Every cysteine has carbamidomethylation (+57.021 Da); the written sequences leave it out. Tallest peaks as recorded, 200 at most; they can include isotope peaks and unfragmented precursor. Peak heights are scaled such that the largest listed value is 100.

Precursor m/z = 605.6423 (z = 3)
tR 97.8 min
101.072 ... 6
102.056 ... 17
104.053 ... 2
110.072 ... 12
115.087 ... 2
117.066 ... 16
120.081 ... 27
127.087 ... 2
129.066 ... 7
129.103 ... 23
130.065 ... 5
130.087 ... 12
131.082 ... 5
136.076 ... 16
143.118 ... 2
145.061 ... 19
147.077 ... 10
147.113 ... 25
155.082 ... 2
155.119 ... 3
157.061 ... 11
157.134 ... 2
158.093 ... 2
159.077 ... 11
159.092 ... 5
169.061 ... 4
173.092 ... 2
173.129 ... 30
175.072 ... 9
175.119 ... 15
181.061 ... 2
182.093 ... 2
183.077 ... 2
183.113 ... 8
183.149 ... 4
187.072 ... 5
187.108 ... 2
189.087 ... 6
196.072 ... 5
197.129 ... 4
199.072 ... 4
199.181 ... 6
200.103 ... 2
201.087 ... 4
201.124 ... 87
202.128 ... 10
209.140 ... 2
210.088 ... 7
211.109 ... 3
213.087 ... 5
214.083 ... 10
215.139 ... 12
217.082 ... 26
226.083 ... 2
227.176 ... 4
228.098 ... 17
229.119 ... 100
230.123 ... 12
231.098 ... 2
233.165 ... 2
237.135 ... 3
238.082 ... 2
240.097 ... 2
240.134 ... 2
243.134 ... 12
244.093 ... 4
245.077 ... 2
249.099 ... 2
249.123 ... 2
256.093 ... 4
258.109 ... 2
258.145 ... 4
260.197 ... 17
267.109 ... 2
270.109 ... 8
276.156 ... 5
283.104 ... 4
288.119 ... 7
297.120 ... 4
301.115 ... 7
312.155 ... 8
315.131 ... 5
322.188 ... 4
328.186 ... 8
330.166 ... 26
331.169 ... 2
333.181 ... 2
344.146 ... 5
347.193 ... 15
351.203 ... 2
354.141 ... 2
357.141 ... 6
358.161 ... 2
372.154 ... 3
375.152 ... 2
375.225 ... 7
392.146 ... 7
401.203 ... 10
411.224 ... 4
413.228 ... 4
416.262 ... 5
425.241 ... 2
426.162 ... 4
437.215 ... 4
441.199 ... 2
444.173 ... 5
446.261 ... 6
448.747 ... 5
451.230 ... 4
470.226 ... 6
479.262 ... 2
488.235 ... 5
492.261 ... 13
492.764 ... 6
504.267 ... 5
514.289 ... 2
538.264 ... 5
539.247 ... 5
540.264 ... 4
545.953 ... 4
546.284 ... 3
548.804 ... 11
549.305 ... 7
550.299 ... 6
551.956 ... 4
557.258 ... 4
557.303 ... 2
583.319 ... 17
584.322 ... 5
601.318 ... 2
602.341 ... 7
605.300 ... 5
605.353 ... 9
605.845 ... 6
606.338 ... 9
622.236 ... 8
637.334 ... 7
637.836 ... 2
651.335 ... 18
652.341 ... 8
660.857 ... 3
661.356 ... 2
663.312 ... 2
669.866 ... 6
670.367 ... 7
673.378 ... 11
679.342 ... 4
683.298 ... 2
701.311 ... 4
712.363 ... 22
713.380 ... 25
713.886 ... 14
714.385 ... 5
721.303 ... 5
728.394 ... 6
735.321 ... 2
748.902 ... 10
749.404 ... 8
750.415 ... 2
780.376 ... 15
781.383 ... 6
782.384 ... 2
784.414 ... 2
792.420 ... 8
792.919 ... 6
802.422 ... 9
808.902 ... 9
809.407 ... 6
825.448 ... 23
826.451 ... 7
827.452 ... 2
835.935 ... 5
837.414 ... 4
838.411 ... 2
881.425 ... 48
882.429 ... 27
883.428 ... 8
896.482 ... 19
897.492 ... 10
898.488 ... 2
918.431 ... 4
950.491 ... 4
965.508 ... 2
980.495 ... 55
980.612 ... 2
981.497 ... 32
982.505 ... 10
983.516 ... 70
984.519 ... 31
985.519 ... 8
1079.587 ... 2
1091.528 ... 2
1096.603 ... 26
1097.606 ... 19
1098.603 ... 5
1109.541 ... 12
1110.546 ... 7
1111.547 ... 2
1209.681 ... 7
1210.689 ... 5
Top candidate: GSSSASELLSAIEHVAEK (near certain)
PTMs: none
Molecular formula: C76H127N21O30
Calculated monoisotopic mass: 1813.9058 Da
Cleavages seen: 16 of 17
Source protein: Adhesion G-protein coupled receptor F1 (ADGRF1, Q5T601)
Taxon: Homo sapiens
Measured neutral mass: 1813.905 Da
Fragment annotation:
983.516 y9
984.519 y9+i
330.166 y3-17
1096.603 y10
713.380 y13(2+)
147.113 y1
129.103 y1-18
825.448 y7
712.363 y6
145.061 b2
896.482 y8
1097.606 y10+i
102.056 imm. E
583.319 y5
117.066 a2
347.193 y3
713.886 y13(2+)+i
492.261 y9(2+)
110.072 imm. H
130.087 y1-17
548.804 y10(2+)
748.902 y14(2+)
897.492 y8+i
214.083 b3-18
401.203 int(ASEL)
792.420 y15(2+)
749.404 y14(2+)+i
270.109 int(ASE-18)
985.519 y9+2i
288.119 int(ASE)
1209.681 y11
549.305 y10(2+)+i
826.451 y7+i
301.115 b4-18
670.367 y12(2+)+i
792.919 y15(2+)+i
669.866 y12(2+)
446.261 y4
492.764 y9(2+)+i
1210.689 y11+i
835.935 y16(2+)
1098.603 y10+2i
584.322 y5+i
276.156 y2
448.747 y8(2+)
714.385 y13(2+)+2i
437.215 int(EHVA)
413.228 y7(2+)
258.145 y2-18
451.230 int(AIEH)
701.311 b8-18
660.857 y12-18(2+)
372.154 b5-18
375.152 int(SASE)
331.169 y3-17+i
898.488 y8+2i
965.508 y9-18
827.452 y7+2i
479.262 int(IEHV)
661.356 y12-18(2+)+i

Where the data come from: Material from Homo sapiens was analysed. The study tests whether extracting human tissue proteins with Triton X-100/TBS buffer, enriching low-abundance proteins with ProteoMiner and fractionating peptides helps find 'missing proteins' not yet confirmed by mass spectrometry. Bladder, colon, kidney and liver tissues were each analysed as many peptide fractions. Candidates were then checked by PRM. Conditions of this sample: material: bladder tissue; method: LC-MS/MS, Q Exactive HF. Peptide fragmentation: HCD.